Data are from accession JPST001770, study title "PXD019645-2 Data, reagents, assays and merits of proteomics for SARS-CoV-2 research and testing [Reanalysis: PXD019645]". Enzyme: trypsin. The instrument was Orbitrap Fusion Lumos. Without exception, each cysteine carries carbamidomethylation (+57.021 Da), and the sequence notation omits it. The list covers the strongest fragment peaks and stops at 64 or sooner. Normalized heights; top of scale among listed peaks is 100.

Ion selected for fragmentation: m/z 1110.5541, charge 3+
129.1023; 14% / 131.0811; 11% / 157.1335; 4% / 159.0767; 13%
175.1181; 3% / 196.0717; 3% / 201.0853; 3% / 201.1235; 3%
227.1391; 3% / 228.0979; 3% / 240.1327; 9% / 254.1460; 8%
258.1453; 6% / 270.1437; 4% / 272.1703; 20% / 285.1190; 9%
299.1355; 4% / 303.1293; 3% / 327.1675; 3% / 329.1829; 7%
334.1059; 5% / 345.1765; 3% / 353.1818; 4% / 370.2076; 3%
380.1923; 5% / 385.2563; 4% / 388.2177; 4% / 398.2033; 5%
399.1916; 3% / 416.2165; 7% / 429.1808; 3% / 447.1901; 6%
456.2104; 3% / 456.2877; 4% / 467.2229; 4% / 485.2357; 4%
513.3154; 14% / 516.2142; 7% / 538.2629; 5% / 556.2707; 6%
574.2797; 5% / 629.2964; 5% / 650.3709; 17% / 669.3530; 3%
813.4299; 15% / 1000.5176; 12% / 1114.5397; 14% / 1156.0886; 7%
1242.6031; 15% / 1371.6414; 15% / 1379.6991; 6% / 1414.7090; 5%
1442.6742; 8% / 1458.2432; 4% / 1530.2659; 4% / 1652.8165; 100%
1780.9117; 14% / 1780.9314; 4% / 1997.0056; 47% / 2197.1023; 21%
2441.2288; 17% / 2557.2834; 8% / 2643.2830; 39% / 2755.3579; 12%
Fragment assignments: y1 +R (175.12); y2 +P (272.17); y3 +I (385.26); y4 +A (456.29); y5 +G (513.32); y6 +H (650.37); y7 +Y (813.43); y9 +DW (1114.54); y10 +Q (1242.60); y11 +E (1371.64); y12 +A (1442.67); y14 +PL (1652.82); y15 +K (1780.91); y17 +SE (1997.01); y19 +SI (2197.10); y21 +MI (2441.23); y23 +SD (2643.28); b2 +SA (159.08); b4 +LG (329.18); b5 +S (416.22); b7 +SA (574.28); b3-H2O (254.15); b5-H2O (398.20); b6-H2O (485.24); b7-H2O (556.27); b8-H2O (669.35); a2 (131.08); a5 (388.22); int AE (201.09); int LS (201.12); int EK-H2O (240.13); int EK (258.15); int GSSA (303.13); int SEK-H2O (327.17); int SDM (334.11); int SEK (345.18); int LSDM (447.19)
Peptide candidates:
1. SALGSSALSDMISISEKPLAEQDWYHGAIPR 99%
Mass error: +0.2 ppm
Intensity explained: 77%
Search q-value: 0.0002
Residues the ladder does not order: S1-A2, L3-G4, S6-A7, S9-D10, M11-I12, S13-I14, S15-E16, P18-L19, D23-W24